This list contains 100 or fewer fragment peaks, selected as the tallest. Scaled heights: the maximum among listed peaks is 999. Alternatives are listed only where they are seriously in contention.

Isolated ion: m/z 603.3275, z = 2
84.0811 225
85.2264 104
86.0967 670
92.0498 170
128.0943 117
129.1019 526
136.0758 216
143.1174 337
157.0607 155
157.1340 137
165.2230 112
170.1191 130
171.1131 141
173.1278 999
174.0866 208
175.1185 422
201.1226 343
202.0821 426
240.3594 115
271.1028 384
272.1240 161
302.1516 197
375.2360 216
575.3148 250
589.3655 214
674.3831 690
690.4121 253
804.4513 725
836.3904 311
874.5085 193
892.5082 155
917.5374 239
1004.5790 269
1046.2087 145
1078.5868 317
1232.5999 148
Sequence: NSSINTTLTVR
Probability: 0.50
Runners-up: NSSINTTITVR, probability 0.50
Precursor neutral mass: 1204.640 Da
Identified fragments (first sequence): 86.0967: Imm-L/I; 174.0866: a2; 175.1185: y1; 202.0821: b2; 271.1028: b3-H2O; 375.2360: y3; 589.3655: y5; 690.4121: y6; 804.4513: y7; 917.5374: y8; 1004.5790: y9

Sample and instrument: Sample details: organism: bacterioplankton community (unclassified bacteria); material: seawater, 0.2-3 µm filter fraction (free-living bacteria); setting: coastal North Sea, 1 m depth, spring phytoplankton bloom; time: sampling day 7; time of day: 9 pm (late); fraction: gel slice 20. Digestion enzyme: trypsin. Run on Q Exactive, fragmented with HCD.